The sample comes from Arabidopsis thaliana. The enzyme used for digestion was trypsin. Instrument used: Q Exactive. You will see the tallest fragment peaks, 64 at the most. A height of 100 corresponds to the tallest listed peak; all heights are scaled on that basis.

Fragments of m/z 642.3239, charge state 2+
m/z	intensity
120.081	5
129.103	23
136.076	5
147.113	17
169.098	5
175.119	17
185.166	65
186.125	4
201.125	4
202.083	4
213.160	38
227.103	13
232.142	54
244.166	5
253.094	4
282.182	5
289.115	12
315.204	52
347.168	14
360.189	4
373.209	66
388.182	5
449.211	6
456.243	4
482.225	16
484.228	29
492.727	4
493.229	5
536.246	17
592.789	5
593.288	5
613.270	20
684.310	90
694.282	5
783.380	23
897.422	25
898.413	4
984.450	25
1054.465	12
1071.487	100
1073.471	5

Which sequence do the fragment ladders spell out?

For the precursor at m/z 642.3239 in charge state 2+, the neutral mass is 1282.633 Da.

With water plus a proton (19.018) as the starting point, the y ladder from the C-terminus reads:
y1 175.119: +156.101 = R
y2 232.142: +57.023 = G
y3 347.168: +115.026 = D
y4 484.228: +137.060 = H
y5 613.270: +129.042 = E
y6 684.310: +71.040 = A
y7 783.380: +99.070 = V
y8 897.422: +114.042 = N
y9 984.450: +87.028 = S
y10 1071.487: +87.037 = S
MH+ exceeds the last y ion by 212.15, corresponding to a gap (could be L/I + V, in either order)

Result: {212.15}SSNVAEHDGR, incomplete where a mass is shown.

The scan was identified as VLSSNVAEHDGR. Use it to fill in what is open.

- VL: calculated 212.152, observed 212.15
The whole peptide comes to 1282.627 Da, against 1282.633 measured.

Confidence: 99%
Peak labels: 175.119 y1+, 232.142 y2+, 347.168 y3+, 484.228 y4+, 613.270 y5+, 684.310 y6+, 783.380 y7+, 897.422 y8+, 449.211 y8++, 984.450 y9+, 492.727 y9++, 1071.487 y10+, 536.246 y10++, 592.789 y11++, 213.160 b2+, 1054.465 y10-NH3+, 282.182 b3-H2O+, 185.166 a2+, 201.125 int. LS, 202.083 int. SN, 253.094 int. HD, 289.115 int. SSN, 388.182 int. SSNV, 593.288 y11++ isotope